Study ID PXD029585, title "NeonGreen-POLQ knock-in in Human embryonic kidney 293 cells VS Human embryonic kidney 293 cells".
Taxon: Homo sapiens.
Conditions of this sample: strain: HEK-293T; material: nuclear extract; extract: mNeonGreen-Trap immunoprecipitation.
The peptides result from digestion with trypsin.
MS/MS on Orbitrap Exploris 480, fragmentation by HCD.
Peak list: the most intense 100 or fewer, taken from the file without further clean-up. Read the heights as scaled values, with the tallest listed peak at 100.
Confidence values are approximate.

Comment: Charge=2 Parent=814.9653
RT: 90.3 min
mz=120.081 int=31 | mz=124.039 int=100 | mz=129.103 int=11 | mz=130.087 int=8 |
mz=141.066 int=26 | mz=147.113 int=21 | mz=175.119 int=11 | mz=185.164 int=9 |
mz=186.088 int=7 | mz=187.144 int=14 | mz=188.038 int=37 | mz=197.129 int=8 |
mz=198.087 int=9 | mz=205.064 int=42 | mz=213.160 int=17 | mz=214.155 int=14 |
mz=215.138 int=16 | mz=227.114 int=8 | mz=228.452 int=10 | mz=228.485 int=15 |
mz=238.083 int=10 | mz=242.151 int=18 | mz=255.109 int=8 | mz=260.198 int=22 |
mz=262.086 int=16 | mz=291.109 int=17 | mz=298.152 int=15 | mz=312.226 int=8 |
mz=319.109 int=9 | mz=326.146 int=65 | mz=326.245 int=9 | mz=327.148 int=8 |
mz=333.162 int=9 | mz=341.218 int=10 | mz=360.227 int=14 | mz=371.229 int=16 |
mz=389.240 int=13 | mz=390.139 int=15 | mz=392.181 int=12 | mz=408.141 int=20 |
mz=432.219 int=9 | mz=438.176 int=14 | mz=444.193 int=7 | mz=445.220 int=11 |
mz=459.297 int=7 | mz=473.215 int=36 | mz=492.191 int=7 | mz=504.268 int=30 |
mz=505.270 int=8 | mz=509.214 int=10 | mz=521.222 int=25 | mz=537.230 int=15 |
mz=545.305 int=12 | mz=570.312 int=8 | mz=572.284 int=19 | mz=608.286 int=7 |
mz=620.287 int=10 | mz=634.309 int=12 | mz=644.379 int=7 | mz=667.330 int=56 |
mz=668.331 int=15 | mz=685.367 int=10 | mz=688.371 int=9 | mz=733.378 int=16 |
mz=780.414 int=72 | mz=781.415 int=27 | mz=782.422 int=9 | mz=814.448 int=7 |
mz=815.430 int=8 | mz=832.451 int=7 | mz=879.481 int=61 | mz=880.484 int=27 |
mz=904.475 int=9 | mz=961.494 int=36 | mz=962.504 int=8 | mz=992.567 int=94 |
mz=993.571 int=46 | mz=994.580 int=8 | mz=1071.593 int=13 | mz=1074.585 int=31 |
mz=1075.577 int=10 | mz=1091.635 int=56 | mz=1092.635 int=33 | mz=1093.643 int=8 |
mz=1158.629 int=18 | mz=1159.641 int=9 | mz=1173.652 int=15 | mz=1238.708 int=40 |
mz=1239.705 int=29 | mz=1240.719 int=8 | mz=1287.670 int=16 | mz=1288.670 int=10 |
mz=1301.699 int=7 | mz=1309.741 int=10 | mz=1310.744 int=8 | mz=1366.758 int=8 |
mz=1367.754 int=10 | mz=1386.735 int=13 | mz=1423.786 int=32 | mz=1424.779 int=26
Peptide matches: {"TLLQVLGGTILESER": "90%"}
Calculated mass: 1627.9145 Da; Mass error: +1.0 ppm; Explained intensity: 8%; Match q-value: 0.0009; Source protein: Nucleolar protein 9 (NOP9, Q86U38); Protein positions: 209-223; Taxon: Homo sapiens
Interpreted peaks:
y(1)+	175.119
a(2)+	187.144
b(2)-H2O+	197.129
b(2)+	215.138
y(8)+	904.475
y(9)+	961.494
y(9)+ isotope	962.504
y(10)+	1074.585
y(11)+	1173.652
y(12)+	1301.699
Apparently also in the isolation window: GM(+15.99)GGAFVLVLYDEIK (2+, m/z 814.42): y(1)+ 147.113, b(2)+ 205.064, y(2)+ 260.198, b(3)+ 262.086, b(4)+ 319.109, y(3)+ 389.240, y(4)+ 504.268, y(5)+ 667.330, y(6)+ 780.414, y(7)+ 879.481, y(8)+ 992.567, y(9)+ 1091.635, y(10)+ 1238.708, y(11)+ 1309.741, y(12)+ 1366.758, y(13)+ 1423.786